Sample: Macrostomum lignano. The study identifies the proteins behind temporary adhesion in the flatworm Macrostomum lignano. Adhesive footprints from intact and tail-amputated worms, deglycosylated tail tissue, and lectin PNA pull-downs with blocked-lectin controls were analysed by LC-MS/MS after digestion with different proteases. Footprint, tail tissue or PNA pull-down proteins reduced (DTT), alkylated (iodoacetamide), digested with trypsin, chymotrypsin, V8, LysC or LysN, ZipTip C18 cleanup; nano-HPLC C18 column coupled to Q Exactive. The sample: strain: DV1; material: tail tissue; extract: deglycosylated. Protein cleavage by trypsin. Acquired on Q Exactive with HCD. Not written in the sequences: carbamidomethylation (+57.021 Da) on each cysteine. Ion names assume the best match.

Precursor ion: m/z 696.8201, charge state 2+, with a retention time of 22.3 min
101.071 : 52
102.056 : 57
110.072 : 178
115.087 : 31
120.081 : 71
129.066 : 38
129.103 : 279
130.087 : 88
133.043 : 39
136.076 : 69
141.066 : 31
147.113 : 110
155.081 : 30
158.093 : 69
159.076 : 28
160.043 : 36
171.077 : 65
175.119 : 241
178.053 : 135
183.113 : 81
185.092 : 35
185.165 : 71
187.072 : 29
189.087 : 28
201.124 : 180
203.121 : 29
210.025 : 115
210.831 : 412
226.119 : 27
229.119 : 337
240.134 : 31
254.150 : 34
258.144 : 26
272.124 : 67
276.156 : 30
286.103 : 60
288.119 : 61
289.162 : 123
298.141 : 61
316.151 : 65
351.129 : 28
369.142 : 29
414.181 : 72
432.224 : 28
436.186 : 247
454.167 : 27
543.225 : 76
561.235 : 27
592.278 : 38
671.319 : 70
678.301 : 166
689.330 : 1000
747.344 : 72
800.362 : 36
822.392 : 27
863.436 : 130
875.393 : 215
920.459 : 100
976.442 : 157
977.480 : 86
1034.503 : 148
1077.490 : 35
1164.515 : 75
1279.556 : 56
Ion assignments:
| m/z | ion |
|---|---|
| 147.113 | y1 |
| 276.156 | y2 |
| 436.186 | y3 |
| 592.278 | y5 |
| 689.330 | y6 |
| 875.393 | y8 |
| 976.442 | y9 |
| 1077.490 | y10 |
| 1164.515 | y11 |
| 1279.556 | y12 |
| 229.119 | b2 |
| 316.151 | b3 |
| 129.103 | y1-H2O |
| 130.087 | y1-NH3 |
| 258.144 | y2-H2O |
| 671.319 | y6-H2O |
| 800.362 | y7-H2O |
| 298.141 | b3-H2O |
| 201.124 | a2 |
| 141.066 | int TG-H2O |
| 155.081 | int PG |
| 159.076 | int TG |
| 171.077 | int ST-H2O |
| 187.072 | int GE |
| 189.087 | int ST |
| 254.150 | int PGV |
| 288.119 | int TGE |
| 414.181 | int PGVC |
| 543.225 | int PGVCE |
| 102.056 | immonium E |
| 133.043 | immonium C(cam) |
Best candidate: IDSTTGEPGVCEK
Estimated confidence: near certain, 99%
Modified residues: only the fixed ones
Molecular formula: C56H93N15O24S
Calculated monoisotopic mass: 1391.6239 Da
Precursor mass error: +1.3 ppm
Explained intensity: 56%
Bonds covered: 10 of 12
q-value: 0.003
Precursor neutral mass: 1391.626 Da
Order taken from the database: G6-E7, G9-V10